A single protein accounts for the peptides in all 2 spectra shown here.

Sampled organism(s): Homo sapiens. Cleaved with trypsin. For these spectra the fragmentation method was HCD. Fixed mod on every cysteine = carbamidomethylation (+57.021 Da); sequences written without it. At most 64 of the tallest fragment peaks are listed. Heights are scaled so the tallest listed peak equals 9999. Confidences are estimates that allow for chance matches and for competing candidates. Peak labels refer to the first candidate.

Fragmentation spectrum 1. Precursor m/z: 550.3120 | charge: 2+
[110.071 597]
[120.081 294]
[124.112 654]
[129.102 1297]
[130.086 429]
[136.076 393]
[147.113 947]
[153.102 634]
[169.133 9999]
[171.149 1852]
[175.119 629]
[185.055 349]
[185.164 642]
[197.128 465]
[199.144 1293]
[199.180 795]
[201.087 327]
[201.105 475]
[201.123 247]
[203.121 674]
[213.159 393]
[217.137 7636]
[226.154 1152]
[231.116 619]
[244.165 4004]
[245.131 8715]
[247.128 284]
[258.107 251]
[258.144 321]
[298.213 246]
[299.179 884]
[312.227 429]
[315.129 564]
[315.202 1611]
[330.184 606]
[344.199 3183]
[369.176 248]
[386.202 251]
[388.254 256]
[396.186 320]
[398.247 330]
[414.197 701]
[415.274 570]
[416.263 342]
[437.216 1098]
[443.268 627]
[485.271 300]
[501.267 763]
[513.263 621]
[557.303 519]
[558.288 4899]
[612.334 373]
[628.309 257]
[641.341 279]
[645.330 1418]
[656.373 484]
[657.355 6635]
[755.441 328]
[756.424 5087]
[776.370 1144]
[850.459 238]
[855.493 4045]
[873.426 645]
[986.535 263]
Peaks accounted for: 147.11: y1+, 244.17: y2+, 315.20: y3+, 501.27: y5+, 558.29: y6+, 657.36: y7+, 756.42: y8+, 855.49: y9+, 986.54: y10+, 245.13: b2+, 344.20: b3+, 443.27: b4+, 656.37: b7+, 129.10: y1-H2O+, 130.09: y1-NH3+, 226.15: y2-H2O+, 217.14: a2+, 415.27: a4+, 171.15: internal VV-CO, 199.14: internal VV, 201.09: internal Q[+0.9840]A, 203.12: internal MV-CO, 231.12: internal MV, 258.11: internal GQ[+0.9840]A, 298.21: internal VVV, 315.13: internal GGQ[+0.9840]A, 330.18: internal MVV
Plausible peptides: {"LMVVVGGQ[+0.9840]APK": "secure"}

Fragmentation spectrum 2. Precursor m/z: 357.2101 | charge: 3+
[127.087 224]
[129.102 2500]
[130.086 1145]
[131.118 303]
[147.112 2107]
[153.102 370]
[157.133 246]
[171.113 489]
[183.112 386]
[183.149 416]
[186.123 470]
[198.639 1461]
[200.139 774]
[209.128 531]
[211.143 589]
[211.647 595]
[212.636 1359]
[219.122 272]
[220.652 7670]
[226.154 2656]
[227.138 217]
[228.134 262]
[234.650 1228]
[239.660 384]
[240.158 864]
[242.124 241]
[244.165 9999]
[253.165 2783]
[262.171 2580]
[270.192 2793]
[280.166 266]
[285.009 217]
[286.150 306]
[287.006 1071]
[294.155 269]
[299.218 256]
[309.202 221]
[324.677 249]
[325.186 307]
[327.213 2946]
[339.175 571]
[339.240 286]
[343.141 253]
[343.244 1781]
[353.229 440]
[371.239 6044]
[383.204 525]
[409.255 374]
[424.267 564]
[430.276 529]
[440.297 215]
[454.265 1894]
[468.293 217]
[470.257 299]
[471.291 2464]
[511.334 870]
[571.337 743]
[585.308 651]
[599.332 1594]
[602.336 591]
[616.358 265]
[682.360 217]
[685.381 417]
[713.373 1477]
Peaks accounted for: 147.11: y1+, 244.17: y2+, 471.29: y4+, 602.34: y5+, 270.19: b2+, 371.24: b3+, 186.12: b3++, 468.29: b4+, 234.65: b4++, 599.33: b5+, 713.37: b6+, 129.10: y1-H2O+, 130.09: y1-NH3+, 226.15: y2-H2O+, 227.14: y2-NH3+, 339.24: y3-H2O+, 454.27: y4-NH3+, 585.31: y5-NH3+, 682.36: y6-NH3+, 470.26: y8-NH3++, 253.17: b2-NH3+, 127.09: b2-NH3++, 353.23: b3-H2O+, 343.24: a3+, 440.30: a4+, 571.34: a5+, 685.38: a6+, 183.15: internal LP-CO, 200.14: internal NL-CO, 211.14: internal LP, 228.13: internal NL, 325.19: internal NLP, 343.14: internal PMN
Plausible peptides: {"LRTPMNLPK": "secure"}

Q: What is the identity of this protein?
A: Kelch-like protein 2 (KLHL2, O95198).

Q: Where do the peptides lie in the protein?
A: LRTPMNLPK (299-307), LMVVVGGQAPK (308-318).

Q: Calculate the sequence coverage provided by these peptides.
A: 3% of the sequence (20 out of 593 residues).